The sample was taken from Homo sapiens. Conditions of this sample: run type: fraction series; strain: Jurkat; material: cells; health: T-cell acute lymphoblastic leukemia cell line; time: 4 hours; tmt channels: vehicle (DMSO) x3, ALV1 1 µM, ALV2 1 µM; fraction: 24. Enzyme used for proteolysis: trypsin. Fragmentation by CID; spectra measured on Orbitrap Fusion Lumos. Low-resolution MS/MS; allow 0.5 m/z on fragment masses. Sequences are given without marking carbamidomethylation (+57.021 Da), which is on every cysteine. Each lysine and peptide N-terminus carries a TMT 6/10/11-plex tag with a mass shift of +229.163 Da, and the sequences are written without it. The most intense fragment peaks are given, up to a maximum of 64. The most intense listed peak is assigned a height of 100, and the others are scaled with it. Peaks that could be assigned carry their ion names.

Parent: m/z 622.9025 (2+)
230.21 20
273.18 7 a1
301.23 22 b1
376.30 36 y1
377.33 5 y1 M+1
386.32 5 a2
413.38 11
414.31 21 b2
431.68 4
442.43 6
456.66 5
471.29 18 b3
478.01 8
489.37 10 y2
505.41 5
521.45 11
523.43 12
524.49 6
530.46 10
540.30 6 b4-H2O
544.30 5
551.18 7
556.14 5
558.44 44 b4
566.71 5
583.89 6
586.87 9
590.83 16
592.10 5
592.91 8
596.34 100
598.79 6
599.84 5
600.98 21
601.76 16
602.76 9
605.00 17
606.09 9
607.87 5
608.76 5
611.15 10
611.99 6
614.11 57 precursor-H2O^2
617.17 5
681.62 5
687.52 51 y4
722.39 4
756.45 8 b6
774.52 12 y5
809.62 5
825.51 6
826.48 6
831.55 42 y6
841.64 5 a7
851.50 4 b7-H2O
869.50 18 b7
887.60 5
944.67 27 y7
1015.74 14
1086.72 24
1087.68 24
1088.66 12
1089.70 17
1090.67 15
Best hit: ALGSPTLK
Confidence: 99%
PTMs: only the fixed ones | Theoretical neutral mass: 1243.7906 Da | Mass error: -0.1 ppm | Explained intensity: 44% | Cleavages seen: 6 of 7 | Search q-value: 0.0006 | Protein: Protein FAM110B (FAM110B, Q8TC76) | Residues: 92-99 | Organism: Homo sapiens | Order not shown by the fragments: P5-T6